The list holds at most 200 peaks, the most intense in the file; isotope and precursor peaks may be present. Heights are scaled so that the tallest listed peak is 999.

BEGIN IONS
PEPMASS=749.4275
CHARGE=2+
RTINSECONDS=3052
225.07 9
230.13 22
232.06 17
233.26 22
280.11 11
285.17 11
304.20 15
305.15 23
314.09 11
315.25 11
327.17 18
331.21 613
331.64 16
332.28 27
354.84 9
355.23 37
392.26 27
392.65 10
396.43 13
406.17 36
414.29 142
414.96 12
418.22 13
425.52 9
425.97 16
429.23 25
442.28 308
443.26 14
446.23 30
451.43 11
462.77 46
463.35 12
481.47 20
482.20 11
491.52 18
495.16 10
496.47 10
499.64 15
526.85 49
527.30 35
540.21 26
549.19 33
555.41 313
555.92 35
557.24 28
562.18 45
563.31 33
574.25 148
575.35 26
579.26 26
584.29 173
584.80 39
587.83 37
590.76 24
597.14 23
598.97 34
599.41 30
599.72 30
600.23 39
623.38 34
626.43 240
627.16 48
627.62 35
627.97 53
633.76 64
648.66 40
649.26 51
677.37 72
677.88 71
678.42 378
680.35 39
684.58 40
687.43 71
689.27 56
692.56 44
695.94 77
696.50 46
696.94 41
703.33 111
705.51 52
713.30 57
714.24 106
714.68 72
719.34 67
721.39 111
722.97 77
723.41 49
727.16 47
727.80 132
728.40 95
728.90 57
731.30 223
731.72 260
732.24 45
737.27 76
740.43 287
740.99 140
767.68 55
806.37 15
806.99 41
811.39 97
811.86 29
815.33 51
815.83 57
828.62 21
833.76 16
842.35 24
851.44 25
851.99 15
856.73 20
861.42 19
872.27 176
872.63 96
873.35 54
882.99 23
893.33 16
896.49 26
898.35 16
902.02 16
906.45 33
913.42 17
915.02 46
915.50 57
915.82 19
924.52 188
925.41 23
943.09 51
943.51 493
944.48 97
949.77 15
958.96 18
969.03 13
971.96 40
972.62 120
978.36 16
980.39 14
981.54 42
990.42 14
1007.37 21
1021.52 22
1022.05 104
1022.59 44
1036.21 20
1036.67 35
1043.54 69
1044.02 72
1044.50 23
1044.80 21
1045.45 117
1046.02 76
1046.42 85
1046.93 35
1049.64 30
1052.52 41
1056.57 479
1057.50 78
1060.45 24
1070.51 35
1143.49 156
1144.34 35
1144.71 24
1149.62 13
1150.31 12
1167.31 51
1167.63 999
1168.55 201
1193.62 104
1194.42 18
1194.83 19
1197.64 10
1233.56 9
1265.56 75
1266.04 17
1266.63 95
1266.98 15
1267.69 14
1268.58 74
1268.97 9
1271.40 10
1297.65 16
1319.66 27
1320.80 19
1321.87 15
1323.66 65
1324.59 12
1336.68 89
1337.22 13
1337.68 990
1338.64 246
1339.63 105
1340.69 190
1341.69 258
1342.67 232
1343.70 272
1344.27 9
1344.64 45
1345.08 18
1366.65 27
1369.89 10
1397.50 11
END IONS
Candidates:
1) (tmtpro)-HLAGQIGADVGR (prob. 0.99)
Chemical formula: C58[13C]7H109N19[15N]2O19; Protein match: Uncharacterized protein (KY5_0716, A0A291Q2N8); Protein positions: 410-421; Taxon: Streptomyces formicae
Matched peaks:
ion	m/z
y(3)	331.21
y(4)	446.23
y(6)	574.25
y(7)	687.43
y(9)	872.63
y(10)	943.51
y(11)	1056.57
b(1)	442.28
b(2)	555.41
b(3)	626.43
b(5)	811.39
b(6)	924.52
b(7)	981.54
b(8)	1052.52
b(9)	1167.63
b(9)++	584.29
b(10)	1266.63
b(11)	1323.66
y(4)-NH3	429.23
y(6)-NH3	557.24
b(6)-H2O	906.45
a(1)	414.29
parent-H2O++	740.43
b(1) isotope	443.26
y(6) isotope	575.35
y(10) isotope	944.48
y(11) isotope	1057.50
b(9) isotope	1168.55
b(11) isotope	1324.59

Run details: This sample is of Streptomyces formicae origin. Recorded for this sample: material: whole-cell biomass; medium: SFM agar; time: 5 days growth. The protein sample was treated with trypsin for digestion. The instrument was Orbitrap Eclipse, and the fragmentation method was CID. Fragment masses are of low resolution, good to about 0.5 m/z.